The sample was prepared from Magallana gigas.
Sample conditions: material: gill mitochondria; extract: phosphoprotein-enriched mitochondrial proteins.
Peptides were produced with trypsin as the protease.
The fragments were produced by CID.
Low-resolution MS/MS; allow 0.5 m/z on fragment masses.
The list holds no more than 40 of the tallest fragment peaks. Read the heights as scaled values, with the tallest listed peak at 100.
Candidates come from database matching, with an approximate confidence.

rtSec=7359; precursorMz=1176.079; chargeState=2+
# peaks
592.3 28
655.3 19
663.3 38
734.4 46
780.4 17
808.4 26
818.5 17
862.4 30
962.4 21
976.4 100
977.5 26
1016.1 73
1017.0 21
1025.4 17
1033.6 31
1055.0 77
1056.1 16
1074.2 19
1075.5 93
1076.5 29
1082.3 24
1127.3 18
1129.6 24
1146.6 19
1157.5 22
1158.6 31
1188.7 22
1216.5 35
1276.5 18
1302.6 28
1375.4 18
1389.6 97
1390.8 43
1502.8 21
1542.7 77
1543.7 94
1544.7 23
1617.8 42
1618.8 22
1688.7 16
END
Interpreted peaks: 976.4 [y9] | 1389.6 [y13] | 1075.5 [y10] | 734.4 [y7] | 1390.8 [y13 M+1] | 1617.8 [y15] | 663.3 [y6] | 862.4 [y8] | 1076.5 [y10 M+1] | 1302.6 [y12] | 592.3 [y5] | 977.5 [y9 M+1] | 1082.3 [y21^2+] | 1618.8 [y15 M+1] | 1188.7 [y11] | 1502.8 [y14] | 962.4 [b10] | 1276.5 [b13] | 1025.4 [y20^2+] | 1688.7 [b17]
Possible sequences:
  STLGC[Carbamidomethyl]SGADISNIVNQAAFQAAR, 0.99
Explained intensity: 53%
Cleavages seen: 13 of 22
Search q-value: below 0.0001
From protein: AAA+ ATPase domain-containing protein (A0A8W8MV81)
Measured neutral mass: 2350.143 Da